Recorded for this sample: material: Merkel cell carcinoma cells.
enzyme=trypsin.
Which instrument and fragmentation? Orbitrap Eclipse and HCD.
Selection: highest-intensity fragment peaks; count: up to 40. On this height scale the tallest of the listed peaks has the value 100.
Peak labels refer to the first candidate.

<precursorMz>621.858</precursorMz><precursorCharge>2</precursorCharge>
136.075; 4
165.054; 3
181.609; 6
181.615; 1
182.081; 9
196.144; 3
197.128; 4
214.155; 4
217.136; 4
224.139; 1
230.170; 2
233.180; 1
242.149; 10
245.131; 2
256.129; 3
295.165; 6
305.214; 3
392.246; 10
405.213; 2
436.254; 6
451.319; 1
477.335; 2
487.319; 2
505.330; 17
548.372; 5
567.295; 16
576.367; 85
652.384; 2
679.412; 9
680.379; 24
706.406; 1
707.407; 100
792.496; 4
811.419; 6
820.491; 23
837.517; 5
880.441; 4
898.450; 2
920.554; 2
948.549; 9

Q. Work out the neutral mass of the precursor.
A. First m/z − 1.00728, then × 2: 1241.701 Da.

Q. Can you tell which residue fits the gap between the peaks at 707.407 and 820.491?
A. The interval measures 113.084 and matches leucine or isoleucine (L/I), residue mass 113.084.

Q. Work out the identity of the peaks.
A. y(1) +Y at 182.081 | y(2) +L at 295.165 | b(1) +(tmtpro)-S at 392.246 | b(2) +L at 505.330 | b(3) +A at 576.367 | b(4) +M at 707.407 | b(5) +L at 820.491 | b(6) +Q at 948.549 | y(3)-H2O at 405.213 | b(2)-H2O at 487.319 | a(2) at 477.335 | a(3) at 548.372 | a(4) at 679.412 | a(5) at 792.496 | a(6) at 920.554 | LQ-CO internal at 214.155 | ML-CO internal at 217.136 | LQ internal at 242.149 | ML internal at 245.131 | Imm-Y at 136.075 | intact tag at 305.214

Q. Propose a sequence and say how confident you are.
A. (tmtpro)-SLAMLQLY (near certain, 99%)

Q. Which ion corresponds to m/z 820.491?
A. mz=820.491; ion=b(5); description=the first 5 residues (SLAML), charge 1+

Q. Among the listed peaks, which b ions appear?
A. b1, b2, b3, b4, b5 and b6.

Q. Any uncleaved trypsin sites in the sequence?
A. Zero missed sites.